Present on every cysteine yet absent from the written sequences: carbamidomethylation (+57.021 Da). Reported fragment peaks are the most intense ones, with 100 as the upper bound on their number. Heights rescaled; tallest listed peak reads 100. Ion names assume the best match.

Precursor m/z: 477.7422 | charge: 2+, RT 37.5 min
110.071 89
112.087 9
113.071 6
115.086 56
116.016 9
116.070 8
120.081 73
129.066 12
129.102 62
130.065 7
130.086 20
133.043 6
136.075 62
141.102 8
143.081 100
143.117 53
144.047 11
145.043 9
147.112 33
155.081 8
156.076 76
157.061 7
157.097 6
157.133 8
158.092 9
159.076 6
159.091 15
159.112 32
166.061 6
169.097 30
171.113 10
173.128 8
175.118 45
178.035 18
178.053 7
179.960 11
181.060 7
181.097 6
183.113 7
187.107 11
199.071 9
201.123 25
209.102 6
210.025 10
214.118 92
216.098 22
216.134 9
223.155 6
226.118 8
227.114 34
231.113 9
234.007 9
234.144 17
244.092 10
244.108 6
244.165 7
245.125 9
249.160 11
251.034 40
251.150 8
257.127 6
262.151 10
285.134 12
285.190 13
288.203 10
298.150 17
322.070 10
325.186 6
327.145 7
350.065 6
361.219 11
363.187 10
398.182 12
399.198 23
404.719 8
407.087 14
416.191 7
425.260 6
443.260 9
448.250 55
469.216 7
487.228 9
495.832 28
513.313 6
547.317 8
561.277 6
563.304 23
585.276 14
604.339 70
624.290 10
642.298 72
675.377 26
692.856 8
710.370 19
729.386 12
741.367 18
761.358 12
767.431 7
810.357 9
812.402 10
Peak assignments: imm H 110.071, a2 115.086, b2 143.081, y1 156.076, imm W 159.091, y2-H2O 209.102, b3 214.118, y2 227.114, y3 298.150, y4 399.198, int(GWTA) 416.191, y5 585.276, y6-H2O 624.290, y6 642.298, y7 741.367, y8 812.402
Rank 1: AAAVGWTAAH
Probability correct: 0.99
Modified residues: none
Formula: C43H63N13O12
Mass error: -2.2 ppm
Share of listed intensity explained: 33%
Cleavages seen: 8 of 9
Specificity: one end was not made by the enzyme
Residues whose order the peaks leave open: none

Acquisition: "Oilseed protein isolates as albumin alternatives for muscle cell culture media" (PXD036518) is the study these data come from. Alkaline extraction (pH 12.5), acid precipitation (pH 4.5), resolubilization at pH 7.2, 3 kDa ultrafiltration; DTT/IAA, S-trap trypsin digestion; nanoLC C18 100-min gradient, Orbitrap Exploris 480 DDA. The digesting enzyme was trypsin. Instrument: Orbitrap Exploris 480; fragmentation: HCD.